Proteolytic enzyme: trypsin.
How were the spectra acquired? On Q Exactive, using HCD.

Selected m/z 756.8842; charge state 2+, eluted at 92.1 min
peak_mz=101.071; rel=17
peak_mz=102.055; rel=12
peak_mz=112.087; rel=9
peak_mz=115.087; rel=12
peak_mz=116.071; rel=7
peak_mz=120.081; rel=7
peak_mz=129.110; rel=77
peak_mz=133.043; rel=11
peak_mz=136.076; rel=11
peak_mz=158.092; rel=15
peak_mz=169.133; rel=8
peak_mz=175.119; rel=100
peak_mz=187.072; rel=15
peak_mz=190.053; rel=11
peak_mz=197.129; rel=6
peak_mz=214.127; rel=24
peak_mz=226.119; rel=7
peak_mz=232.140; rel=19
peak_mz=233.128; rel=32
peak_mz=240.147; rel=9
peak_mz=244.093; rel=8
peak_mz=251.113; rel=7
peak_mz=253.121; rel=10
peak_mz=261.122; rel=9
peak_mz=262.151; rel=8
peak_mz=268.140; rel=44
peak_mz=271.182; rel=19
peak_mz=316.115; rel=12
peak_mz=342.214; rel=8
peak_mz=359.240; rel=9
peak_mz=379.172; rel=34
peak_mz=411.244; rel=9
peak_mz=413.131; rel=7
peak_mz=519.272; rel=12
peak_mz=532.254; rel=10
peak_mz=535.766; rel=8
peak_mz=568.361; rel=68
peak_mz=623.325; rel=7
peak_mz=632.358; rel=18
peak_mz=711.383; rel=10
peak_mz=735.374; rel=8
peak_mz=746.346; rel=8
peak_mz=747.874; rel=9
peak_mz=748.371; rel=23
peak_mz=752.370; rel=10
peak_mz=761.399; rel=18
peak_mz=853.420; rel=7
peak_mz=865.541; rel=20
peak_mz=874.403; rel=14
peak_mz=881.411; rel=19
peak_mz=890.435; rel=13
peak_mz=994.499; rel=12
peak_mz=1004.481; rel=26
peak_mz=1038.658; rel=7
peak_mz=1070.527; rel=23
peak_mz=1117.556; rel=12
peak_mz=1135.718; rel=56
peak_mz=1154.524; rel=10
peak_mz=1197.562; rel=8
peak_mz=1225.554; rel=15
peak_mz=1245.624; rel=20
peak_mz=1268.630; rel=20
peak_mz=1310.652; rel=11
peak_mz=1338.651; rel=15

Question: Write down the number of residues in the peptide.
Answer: Number of residues: 12.

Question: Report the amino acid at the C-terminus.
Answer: R (arginine).

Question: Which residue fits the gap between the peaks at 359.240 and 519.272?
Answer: The gap comes to 160.032. The residue that fits is cysteine (C) with carbamidomethylation, residue mass 160.031.

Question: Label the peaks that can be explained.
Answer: imm(Q) = 101.071, imm(E) = 102.055, imm(R-NH3) = 112.087, imm(C(cam)) = 133.043, y1-NH3 = 158.092, y1 = 175.119, a2 = 240.147, int NE = 244.093, b2-NH3 = 251.113, b2 = 268.140, y3-NH3 = 342.214, y3 = 359.240, b3-NH3 = 379.172, y4 = 519.272, b5 = 623.325, y5 = 632.358, precursor-H2O++ = 747.874, precursor-NH3++ = 748.371, b6 = 752.370, y6 = 761.399, a7 = 853.420, b7 = 881.411, y7 = 890.435, b8 = 994.499, y8 = 1004.481, y9 = 1117.556, b9 = 1154.524, a10 = 1197.562, b10 = 1225.554, y10 = 1245.624, a11 = 1310.652, b11 = 1338.651

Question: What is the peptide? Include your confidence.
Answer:
1. (pyro)-QRQLNEELC(cam)ALR - 99%

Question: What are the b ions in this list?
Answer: b2, b5, b6, b7, b8, b9, b10 and b11.

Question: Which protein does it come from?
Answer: Protein WWC3 (WWC3, Q9ULE0), residues 1104 to 1115.

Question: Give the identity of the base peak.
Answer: Assignment for m/z 175.119: y1, i.e. the last residue (R), charge 1+.